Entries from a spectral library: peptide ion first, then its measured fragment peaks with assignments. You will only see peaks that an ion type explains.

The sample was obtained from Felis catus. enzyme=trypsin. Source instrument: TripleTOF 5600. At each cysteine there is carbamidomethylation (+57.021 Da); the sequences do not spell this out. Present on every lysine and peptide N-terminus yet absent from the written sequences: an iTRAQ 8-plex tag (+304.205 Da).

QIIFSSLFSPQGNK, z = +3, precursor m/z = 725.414
<peaks>
pic 433.273 intensité 70 b1
pic 451.313 intensité 67 y1
pic 518.359 intensité 22 a2
pic 546.352 intensité 84 b2
pic 622.379 intensité 57 y3
pic 659.436 intensité 100 b3
pic 847.495 intensité 42 y5
pic 962.544 intensité 50 b6-18
pic 1081.592 intensité 27 y7
</peaks>
Estimated confidence: 99%

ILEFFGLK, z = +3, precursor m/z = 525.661
<peaks>
pic 243.134 intensité 7 int(LE)
pic 390.302 intensité 15 a1
pic 418.299 intensité 100 b1
pic 451.313 intensité 71 y1
pic 531.390 intensité 15 b2
pic 564.396 intensité 16 y2
pic 621.430 intensité 28 y3
pic 632.425 intensité 14 a3
pic 660.421 intensité 67 b3
pic 779.499 intensité 13 a4
pic 807.492 intensité 18 b4
pic 1011.573 intensité 20 b6
</peaks>
Estimated confidence: 99%

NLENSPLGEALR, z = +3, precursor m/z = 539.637
<peaks>
pic 158.091 intensité 7 y1-17
pic 175.117 intensité 23 y1
pic 183.147 intensité 21 int(PL-28)
pic 187.070 intensité 5 int(GE)
pic 211.142 intensité 5 int(PL)
pic 258.109 intensité 12 int(GEA)
pic 271.178 intensité 7 y2-17
pic 305.208 intensité 6 whole tag
pic 359.239 intensité 16 y3
pic 371.189 intensité 6 int(LGEA)
pic 391.256 intensité 8 a1
pic 419.252 intensité 100 b1
pic 488.289 intensité 4 y4
pic 504.337 intensité 14 a2
pic 532.333 intensité 37 b2
pic 545.304 intensité 51 y5
pic 633.373 intensité 7 a3
pic 658.383 intensité 24 y6
pic 661.393 intensité 11 b3
pic 755.445 intensité 50 y7
pic 775.414 intensité 9 b4
pic 842.476 intensité 9 y8
pic 844.436 intensité 4 b5-18
pic 956.497 intensité 6 y9
</peaks>
Estimated confidence: 99%